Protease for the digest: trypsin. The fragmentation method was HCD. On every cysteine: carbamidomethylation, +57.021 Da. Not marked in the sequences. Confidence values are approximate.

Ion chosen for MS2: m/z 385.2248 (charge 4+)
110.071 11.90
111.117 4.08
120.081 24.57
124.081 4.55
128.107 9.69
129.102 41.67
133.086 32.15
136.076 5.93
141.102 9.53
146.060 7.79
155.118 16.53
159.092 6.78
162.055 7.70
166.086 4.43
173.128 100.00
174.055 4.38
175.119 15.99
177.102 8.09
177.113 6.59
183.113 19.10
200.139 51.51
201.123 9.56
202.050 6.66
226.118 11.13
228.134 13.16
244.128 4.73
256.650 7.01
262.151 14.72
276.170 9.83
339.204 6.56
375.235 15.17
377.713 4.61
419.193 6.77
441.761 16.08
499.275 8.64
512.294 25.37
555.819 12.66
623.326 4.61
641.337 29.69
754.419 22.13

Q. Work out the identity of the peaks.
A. [(175.12, "y1"), (262.15, "y2"), (375.24, "y3"), (512.29, "y4"), (256.65, "y4++"), (641.34, "y5"), (754.42, "y6"), (377.71, "y6++"), (441.76, "y7++"), (499.28, "y8++"), (555.82, "y9++"), (201.12, "b2"), (623.33, "y5-H2O"), (183.11, "b2-H2O"), (173.13, "a2"), (200.14, "internal LN-CO"), (228.13, "internal LN"), (244.13, "internal DK"), (110.07, "imm H")]

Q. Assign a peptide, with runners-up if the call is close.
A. SLNILDKLEHLSR
Confidence in the match: near certain
Could also be: n/a

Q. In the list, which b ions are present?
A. b2.

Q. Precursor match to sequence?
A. A theoretical m/z of 385.2229 puts the error at +5.0 ppm.